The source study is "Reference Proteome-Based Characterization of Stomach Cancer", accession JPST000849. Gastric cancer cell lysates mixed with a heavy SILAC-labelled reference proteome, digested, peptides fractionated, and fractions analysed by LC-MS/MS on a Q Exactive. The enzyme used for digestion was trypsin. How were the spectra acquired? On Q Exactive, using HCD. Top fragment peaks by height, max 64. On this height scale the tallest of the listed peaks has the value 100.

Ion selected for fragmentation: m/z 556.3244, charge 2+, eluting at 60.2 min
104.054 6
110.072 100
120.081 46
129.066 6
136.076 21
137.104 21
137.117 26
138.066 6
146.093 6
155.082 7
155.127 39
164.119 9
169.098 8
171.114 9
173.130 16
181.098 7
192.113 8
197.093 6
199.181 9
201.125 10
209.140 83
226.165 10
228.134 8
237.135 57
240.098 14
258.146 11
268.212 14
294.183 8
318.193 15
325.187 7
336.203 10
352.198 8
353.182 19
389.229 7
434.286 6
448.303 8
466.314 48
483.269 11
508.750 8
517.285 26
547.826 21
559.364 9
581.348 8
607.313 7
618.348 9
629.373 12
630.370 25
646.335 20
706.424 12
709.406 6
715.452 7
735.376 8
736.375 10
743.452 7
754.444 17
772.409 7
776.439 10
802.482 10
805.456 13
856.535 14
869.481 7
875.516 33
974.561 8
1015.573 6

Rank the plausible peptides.
- HVVFYPTLK[Label:13C(6)15N(2)] | very strong

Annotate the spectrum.
110.072  imm(H)
209.140  a_2
237.135  b_2
466.314  y_4
120.081  imm(F)
155.127  y_1
875.516  y_7
137.117  y_1-H2O
136.076  imm(Y)
646.335  b_5
318.193  b_3-H2O
268.212  y_2
629.373  y_5
483.269  b_4
776.439  y_6
336.203  b_3
974.561  y_8
448.303  y_4-H2O